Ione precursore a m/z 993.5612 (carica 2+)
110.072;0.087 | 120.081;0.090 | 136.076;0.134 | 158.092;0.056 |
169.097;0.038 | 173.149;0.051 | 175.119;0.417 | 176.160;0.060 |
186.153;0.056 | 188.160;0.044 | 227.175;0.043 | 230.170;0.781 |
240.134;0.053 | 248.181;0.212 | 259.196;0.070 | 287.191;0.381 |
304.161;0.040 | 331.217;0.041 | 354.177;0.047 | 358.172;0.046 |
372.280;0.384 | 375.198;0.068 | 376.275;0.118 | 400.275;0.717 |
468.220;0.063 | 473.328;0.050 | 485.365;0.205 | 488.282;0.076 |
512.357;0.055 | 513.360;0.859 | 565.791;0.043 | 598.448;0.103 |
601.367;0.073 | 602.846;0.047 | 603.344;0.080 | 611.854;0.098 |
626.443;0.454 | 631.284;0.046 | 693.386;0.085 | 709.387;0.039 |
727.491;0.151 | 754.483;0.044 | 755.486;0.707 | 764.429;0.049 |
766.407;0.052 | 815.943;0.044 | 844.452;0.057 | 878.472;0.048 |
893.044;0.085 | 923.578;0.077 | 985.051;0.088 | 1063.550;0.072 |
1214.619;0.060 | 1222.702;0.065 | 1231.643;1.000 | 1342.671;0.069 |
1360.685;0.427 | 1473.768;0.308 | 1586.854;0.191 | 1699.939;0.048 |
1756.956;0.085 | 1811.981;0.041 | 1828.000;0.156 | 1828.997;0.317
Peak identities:
  175.12 y(1)
  304.16 y(2)
  375.20 y(3)
  488.28 y(4)
  601.37 y(5)
  764.43 y(6)
  878.47 y(7)
  1063.55 y(9)
  1231.64 y(11)
  1360.69 y(12)
  1473.77 y(13)
  1586.85 y(14)
  1699.94 y(15)
  287.19 b(1)
  400.28 b(2)
  513.36 b(3)
  626.44 b(4)
  755.49 b(5)
  923.58 b(7)
  1222.70 b(10)
  158.09 y(1)-17
  358.17 y(3)-17
  1214.62 y(11)-17
  1342.67 y(12)-18
  259.20 a(1)
  372.28 a(2)
  485.37 a(3)
  598.45 a(4)
  727.49 a(5)
  985.05 prec-17^2+
  169.10 internal-PA
  227.18 internal-LL
  240.13 internal-PAA
  354.18 internal-PAAN
  468.22 internal-PAANN
  631.28 internal-PAANNY
  136.08 imm Y
  230.17 whole tag
Leading candidate: (tmt)-GLLIEPAANNYLLAER (99%)
Mods: a TMT 6/10/11-plex tag on the N-terminus
Elemental formula: C87[13C]4H149N22[15N]O26
Monoisotopic mass: 1985.1149 Da
Intensity explained: 80%
Cleavages seen: 13 of 15
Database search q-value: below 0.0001
Organism: Equus caballus
Observed mass: 1985.108 Da

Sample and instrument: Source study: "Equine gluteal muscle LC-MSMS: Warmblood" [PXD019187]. The sample was sourced from Equus caballus. The study asks which molecular changes drive myofibrillar myopathy (MFM) in Warmblood horses. Gluteus medius biopsies from 5 MFM and 4 control Warmblood horses were profiled by TMT10 quantitative proteomics alongside a separate mRNA-seq dataset. Sample conditions: strain: Warmblood; material: gluteus medius muscle; mixed groups: myofibrillar myopathy and control horses in one TMT10 set; extract: RIPA buffer protein extract, tryptic peptides. The digest was prepared with trypsin. The instrument used was Q Exactive HF.